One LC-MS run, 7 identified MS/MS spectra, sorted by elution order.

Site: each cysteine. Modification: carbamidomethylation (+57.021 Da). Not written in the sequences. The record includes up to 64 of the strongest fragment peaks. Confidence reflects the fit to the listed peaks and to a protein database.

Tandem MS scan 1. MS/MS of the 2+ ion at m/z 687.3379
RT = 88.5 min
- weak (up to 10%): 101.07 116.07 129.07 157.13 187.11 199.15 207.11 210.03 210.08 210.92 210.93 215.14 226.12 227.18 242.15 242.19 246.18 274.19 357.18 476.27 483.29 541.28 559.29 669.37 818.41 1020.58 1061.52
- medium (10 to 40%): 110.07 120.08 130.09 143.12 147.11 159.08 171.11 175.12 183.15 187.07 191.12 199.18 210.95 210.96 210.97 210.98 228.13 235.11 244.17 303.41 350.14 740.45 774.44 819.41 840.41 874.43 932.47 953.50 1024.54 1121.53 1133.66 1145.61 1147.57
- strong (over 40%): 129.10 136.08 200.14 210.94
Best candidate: GEYALSNYTEVK 99%
Modified residues: none
Peak identities: 129.10 [y1-H2O]; 136.08 [immonium Y]; 147.11 [y1]; 840.41 [y7]; 953.50 [y8]; 130.09 [y1-NH3]; 187.07 [b2]; 1024.54 [y9]; 350.14 [b3]; 159.08 [a2]; 476.27 [y4]; 246.18 [y2]

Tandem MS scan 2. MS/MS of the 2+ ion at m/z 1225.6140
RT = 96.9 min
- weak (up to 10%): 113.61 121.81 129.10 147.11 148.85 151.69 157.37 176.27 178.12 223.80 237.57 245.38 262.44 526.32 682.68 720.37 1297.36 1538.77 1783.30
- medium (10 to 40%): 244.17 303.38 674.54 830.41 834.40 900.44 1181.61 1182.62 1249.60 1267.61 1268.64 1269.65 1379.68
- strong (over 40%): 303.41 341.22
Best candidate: VKDTFQDFAQSPAIAGGAESSPPK selected as M+2 90%
Modified residues: none
Peak identities: 341.22 [y3]; 900.44 [y10]; 1182.62 [y13 M+1]; 244.17 [y2]; 1269.65 [y14 M+1]; 1181.61 [y13]; 1267.61 [b11]; 1268.64 [y14]; 1249.60 [b11-H2O]; 830.41 [b16-NH3++]; 1379.68 [y15-NH3]; 834.40 [b7]; 129.10 [y1-H2O]; 147.11 [y1]

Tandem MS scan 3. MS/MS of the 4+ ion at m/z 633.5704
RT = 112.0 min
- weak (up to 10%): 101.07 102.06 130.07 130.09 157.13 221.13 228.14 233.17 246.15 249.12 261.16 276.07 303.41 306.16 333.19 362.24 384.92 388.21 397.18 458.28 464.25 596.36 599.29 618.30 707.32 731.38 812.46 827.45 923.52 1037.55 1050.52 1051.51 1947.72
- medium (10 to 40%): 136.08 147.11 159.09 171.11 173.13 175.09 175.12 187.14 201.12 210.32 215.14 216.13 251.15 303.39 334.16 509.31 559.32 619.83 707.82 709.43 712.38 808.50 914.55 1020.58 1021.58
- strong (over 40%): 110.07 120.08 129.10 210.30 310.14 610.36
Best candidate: FWAHEHFELESPPDVVTFSKK selected as M+1 99%
Modified residues: none
Peak identities: 120.08 [immonium F]; 129.10 [y1-H2O]; 610.36 [y5]; 310.14 [internal PPD]; 110.07 [immonium H]; 159.09 [immonium W]; 709.43 [y6]; 559.32 [y10++]; 147.11 [y1]; 1021.58 [y9 M+1]; 808.50 [y7]; 707.82 [b11++ M+1]; 1020.58 [y9]; 334.16 [b2]; 509.31 [y4]; 362.24 [y3]; 130.09 [y1-NH3]; 102.06 [immonium E]; 599.29 [b9++]; 306.16 [a2]; 923.52 [y8]; 464.25 [internal TFSK]; 707.32 [b11++]; 397.18 [internal SPPD]

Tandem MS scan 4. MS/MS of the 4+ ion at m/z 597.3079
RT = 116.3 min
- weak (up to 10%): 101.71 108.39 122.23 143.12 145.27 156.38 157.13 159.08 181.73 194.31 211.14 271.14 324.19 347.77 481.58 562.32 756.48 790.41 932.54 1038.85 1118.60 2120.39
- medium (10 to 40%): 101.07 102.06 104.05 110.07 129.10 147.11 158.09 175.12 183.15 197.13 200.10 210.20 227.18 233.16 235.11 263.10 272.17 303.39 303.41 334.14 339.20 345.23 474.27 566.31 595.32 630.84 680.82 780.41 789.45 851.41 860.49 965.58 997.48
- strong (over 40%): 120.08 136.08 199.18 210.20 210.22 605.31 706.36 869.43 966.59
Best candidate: SKHNVVDPLQAAQQYTMEGLR selected as M+1 98%
Modified residues: none
Peak identities: 136.08 [immonium Y]; 706.36 [y6]; 605.31 [y5]; 869.43 [y7]; 175.12 [y1]; 474.27 [y4]; 101.07 [immonium Q]; 345.23 [y3]; 997.48 [y8]; 780.41 [b7]; 339.20 [internal PLQ]; 630.84 [b12++]; 102.06 [immonium E]; 851.41 [y7-H2O]; 104.05 [immonium M]; 110.07 [immonium H]; 158.09 [y1-NH3]; 595.32 [b11++]; 566.31 [b5]; 1118.60 [b10]; 271.14 [internal QAA]

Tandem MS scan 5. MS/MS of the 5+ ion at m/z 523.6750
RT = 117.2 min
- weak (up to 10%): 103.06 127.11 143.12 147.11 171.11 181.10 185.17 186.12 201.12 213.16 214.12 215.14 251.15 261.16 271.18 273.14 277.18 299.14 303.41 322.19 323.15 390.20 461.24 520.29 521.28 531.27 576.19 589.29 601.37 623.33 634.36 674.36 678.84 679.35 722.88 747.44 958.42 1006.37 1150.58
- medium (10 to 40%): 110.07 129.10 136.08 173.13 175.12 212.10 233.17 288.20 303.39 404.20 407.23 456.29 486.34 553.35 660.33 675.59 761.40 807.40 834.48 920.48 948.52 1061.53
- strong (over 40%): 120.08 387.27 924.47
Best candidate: SLHNHAFIFTPTALHYCDVVIR selected as M+3 99%
Modified residues: only the fixed ones
Peak identities: 120.08 [immonium F]; 387.27 [y3]; 924.47 [y7]; 110.07 [immonium H]; 175.12 [y1]; 807.40 [b7]; 288.20 [y2]; 173.13 [a2]; 761.40 [y6]; 136.08 [immonium Y]; 404.20 [b7++]; 1061.53 [y8]; 660.33 [b6]; 486.34 [y4]; 920.48 [b8]; 233.17 [internal FI-CO]; 601.37 [y5]; 201.12 [b2]; 185.17 [internal VI-CO]; 251.15 [internal LH]; 390.20 [b10+++]; 531.27 [y8++]; 271.18 [y2-NH3]; 520.29 [internal PTALH]; 576.19 [internal HYCD]; 623.33 [y10++]; 589.29 [b5]; 322.19 [internal ALH]; 213.16 [internal VI]; 1150.58 [b10-H2O]; 261.16 [internal FI]; 323.15 [internal NHA]

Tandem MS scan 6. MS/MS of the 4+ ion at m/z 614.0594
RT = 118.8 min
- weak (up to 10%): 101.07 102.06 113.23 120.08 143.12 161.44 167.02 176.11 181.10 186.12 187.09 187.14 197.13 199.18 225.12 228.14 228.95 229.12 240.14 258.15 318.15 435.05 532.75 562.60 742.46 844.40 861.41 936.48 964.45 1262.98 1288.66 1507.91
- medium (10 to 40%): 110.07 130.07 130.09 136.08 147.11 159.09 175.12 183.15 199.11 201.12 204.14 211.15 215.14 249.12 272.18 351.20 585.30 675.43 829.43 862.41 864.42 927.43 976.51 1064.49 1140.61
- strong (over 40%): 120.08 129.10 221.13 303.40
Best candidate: TFGIREEMLPTIHSCSEIFGK selected as M+1 90%
Modified residues: only the fixed ones
Peak identities: 221.13 [a2]; 120.08 [immonium F]; 129.10 [y1-H2O]; 110.07 [immonium H]; 204.14 [y2]; 351.20 [y3]; 147.11 [y1]; 927.43 [y8]; 1064.49 [y9]; 130.09 [y1-NH3]; 249.12 [b2]; 186.12 [y2-H2O]; 532.75 [y9++]; 102.06 [immonium E]; 176.11 [y3++]

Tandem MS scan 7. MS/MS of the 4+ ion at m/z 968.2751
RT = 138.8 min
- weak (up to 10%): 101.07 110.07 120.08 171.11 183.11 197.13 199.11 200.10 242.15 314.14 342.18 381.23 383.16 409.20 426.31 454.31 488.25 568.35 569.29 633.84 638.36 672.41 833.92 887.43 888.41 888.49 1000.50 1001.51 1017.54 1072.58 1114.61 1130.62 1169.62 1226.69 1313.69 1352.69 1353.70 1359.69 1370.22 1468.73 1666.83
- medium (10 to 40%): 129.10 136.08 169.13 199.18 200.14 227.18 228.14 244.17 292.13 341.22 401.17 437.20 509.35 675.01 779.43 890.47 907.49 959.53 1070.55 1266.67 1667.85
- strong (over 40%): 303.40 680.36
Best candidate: LLNLNSYAQLIATDYKGPLLPTDSPVYQVPMAHPK selected as M+2 99%
Modified residues: none
Peak identities: 680.36 [y6]; 341.22 [b3]; 199.18 [a2]; 1070.55 [y9]; 779.43 [y7]; 227.18 [b2]; 136.08 [immonium Y]; 244.17 [y2]; 228.14 [internal LN]; 1266.67 [y11]; 907.49 [y8]; 200.14 [internal LN-CO]; 437.20 [internal PMAH]; 129.10 [y1-H2O]; 401.17 [internal PTDS]; 292.13 [internal YQ]; 890.47 [y16++]; 169.13 [internal PV-CO]; 633.84 [y11++]; 833.92 [y15++]; 314.14 [internal PTD]; 197.13 [internal PV]; 1169.62 [y10]; 1666.83 [y15]; 426.31 [a4]; 1017.54 [b9]; 381.23 [y3]; 1353.70 [y12]; 342.18 [internal NLN]; 1130.62 [b10]; 110.07 [immonium H]; 638.36 [b6-NH3]; 568.35 [b5]; 242.15 [internal QL]; 488.25 [internal PVYQ]; 171.11 [internal PT-CO]; 101.07 [immonium Q]; 1226.69 [b11-NH3]; 200.10 [internal AQ]; 454.31 [b4]; 1468.73 [y13]; 199.11 [internal PT]

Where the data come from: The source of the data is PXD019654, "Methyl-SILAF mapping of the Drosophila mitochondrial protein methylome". This one is from Drosophila melanogaster. Proteins were digested with trypsin. Which fragmentation method? HCD.